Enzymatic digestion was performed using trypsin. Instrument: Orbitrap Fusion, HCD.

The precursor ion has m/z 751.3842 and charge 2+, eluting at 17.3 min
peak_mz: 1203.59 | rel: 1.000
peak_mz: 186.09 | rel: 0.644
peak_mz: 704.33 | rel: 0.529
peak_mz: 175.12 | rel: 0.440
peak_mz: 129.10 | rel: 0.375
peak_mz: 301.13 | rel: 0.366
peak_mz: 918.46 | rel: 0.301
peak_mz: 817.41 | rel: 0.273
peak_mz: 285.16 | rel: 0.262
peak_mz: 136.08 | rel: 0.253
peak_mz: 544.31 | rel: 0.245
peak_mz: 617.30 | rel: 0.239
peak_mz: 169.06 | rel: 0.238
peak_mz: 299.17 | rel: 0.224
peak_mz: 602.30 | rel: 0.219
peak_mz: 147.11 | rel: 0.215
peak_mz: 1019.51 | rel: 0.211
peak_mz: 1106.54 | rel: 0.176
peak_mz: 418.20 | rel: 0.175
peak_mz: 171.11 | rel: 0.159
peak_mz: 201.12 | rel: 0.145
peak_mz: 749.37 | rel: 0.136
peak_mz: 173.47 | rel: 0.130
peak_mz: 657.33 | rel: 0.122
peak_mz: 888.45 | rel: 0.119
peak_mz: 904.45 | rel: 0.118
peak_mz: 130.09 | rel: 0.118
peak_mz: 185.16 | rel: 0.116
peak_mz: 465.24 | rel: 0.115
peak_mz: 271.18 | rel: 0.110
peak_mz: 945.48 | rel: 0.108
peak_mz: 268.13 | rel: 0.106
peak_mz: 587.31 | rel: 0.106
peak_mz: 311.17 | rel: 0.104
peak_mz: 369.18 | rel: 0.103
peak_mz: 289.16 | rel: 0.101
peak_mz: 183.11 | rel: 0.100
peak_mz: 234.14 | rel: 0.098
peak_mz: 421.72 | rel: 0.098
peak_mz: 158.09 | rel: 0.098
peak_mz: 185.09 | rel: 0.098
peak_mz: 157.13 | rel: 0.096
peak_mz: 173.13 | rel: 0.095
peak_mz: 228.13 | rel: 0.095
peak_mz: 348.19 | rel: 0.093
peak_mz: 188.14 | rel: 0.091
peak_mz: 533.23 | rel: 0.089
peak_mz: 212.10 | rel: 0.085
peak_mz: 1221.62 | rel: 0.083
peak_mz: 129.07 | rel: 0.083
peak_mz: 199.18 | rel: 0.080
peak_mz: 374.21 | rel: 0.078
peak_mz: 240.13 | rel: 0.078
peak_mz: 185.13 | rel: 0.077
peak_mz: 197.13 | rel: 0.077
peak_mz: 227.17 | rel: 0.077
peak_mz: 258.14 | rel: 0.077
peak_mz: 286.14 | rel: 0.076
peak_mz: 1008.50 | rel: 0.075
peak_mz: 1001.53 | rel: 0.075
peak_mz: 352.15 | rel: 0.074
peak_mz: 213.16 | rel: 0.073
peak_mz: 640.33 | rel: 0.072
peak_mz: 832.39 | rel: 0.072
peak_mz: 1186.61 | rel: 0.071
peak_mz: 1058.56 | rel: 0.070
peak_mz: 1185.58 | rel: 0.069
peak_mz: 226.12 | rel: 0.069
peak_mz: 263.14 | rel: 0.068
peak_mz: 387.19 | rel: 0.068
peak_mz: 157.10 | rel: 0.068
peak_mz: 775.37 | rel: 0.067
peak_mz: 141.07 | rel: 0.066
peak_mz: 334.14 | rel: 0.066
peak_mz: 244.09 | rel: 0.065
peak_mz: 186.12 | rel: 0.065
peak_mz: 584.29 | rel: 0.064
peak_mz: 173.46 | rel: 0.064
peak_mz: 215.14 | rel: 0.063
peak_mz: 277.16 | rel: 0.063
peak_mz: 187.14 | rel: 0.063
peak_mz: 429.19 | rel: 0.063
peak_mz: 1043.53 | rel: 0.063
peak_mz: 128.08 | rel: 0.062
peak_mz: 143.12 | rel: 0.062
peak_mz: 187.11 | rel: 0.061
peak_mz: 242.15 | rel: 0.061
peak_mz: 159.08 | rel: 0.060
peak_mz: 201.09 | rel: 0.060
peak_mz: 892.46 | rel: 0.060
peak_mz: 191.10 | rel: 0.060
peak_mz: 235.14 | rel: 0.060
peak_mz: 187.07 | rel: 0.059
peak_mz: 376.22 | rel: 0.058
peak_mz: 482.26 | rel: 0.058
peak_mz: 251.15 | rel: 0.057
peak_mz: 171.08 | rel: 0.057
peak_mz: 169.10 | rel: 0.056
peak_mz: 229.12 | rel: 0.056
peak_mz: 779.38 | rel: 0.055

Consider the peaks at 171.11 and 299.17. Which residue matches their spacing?
Observed difference: 128.06. Matching residue: glutamine (Q). Residue mass: 128.06.

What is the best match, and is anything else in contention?
- LGQPSTTLSGGEAQR	very strong, 99%

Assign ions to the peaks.
a2 143.12, y1-NH3 158.09, b2 171.11, y1 175.12, internal LSG-H2O 240.13, internal GGE 244.09, internal LSG 258.14, internal PST-H2O 268.13, a3 271.18, internal PST 286.14, b3 299.17, y3 374.21, internal PSTT 387.19, y12(2+) 602.30, y6 617.30, y13-H2O(2+) 657.33, y7 704.33, y8 817.41, y9 918.46, y10 1019.51, y11 1106.54, y12-H2O 1185.58, y12 1203.59

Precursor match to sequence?
Computed m/z 751.3839, giving +0.4 ppm error.

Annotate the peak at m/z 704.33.
Identity of m/z 704.33: y7 - the last 7 residues (SGGEAQR), charge 1+.

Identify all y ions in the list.
y1, y3, y6, y7, y8, y9, y10, y11 and y12.